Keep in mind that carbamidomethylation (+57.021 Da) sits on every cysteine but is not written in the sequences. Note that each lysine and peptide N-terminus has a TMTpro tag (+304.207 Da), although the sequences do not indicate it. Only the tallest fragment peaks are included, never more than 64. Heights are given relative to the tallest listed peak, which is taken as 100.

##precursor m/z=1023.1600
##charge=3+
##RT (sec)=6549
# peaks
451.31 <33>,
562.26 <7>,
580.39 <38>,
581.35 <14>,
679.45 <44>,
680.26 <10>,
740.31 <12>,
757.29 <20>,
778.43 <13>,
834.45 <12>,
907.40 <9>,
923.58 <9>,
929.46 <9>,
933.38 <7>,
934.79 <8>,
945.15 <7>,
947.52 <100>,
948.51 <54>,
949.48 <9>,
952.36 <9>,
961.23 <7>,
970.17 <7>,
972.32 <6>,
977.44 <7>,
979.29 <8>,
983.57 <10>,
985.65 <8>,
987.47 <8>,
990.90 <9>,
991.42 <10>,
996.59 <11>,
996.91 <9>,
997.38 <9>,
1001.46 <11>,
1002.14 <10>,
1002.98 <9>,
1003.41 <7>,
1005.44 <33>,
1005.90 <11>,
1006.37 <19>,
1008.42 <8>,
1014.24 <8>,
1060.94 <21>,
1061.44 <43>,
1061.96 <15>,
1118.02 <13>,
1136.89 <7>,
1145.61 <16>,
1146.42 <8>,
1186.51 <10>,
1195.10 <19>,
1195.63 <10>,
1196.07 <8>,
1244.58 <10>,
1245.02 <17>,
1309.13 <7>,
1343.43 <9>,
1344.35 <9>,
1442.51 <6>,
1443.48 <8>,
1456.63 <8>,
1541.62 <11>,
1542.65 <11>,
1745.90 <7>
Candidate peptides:
- EQNSALPTSS[+79.9663]QDEELM[+15.9949]EVVEK (confidence 40%)
- EQNSALPTS[+79.9663]SQDEELM[+15.9949]EVVEK (confidence 35%)
- EQNSALPT[+79.9663]SSQDEELM[+15.9949]EVVEK (confidence 15%)
The doubt is over which residue is modified.
Protein match: Serine/arginine repetitive matrix protein 2 (SRRM2, Q9UQ35)
Residues: 1224-1244
Organism: Homo sapiens
Measured neutral mass: 3066.458 Da
Ion assignments, assuming the first:
947.52  b6
948.51  b6 M+1
679.45  y3
1061.44  y15²⁺
580.39  y2
451.31  y1
1195.10  b18²⁺
1145.61  b8 or b17²⁺
581.35  y2 M+1
778.43  y4
1118.02  y16²⁺
834.45  b5
1244.58  b19²⁺ or y19-H2O²⁺
680.26  y3 M+1
907.40  y5
990.90  p-H3PO4³⁺
929.46  b6-H2O
1003.41  y14-H2O²⁺

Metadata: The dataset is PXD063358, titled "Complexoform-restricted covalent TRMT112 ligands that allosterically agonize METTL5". The sample under study is from Homo sapiens. Recorded for this sample: strain: Ramos; material: cells; extract: streptavidin enrichment of probe-labelled proteins (protein-directed ABPP); method: TMT multiplex, MS3, Orbitrap; multiplexed conditions: DMSO or competitors FWG-1A, FWG-1B, FWG-2A, FWG-2B (50 µM, 3 h) followed by alkyne probes FWG-3A, FWG-3B, FWG-4A, FWG-4B (10 µM, 1 h); fraction: 03. Digested with trypsin. Fragment ions were generated by CID. Fragments were measured at unit resolution, so match them within 0.5 m/z.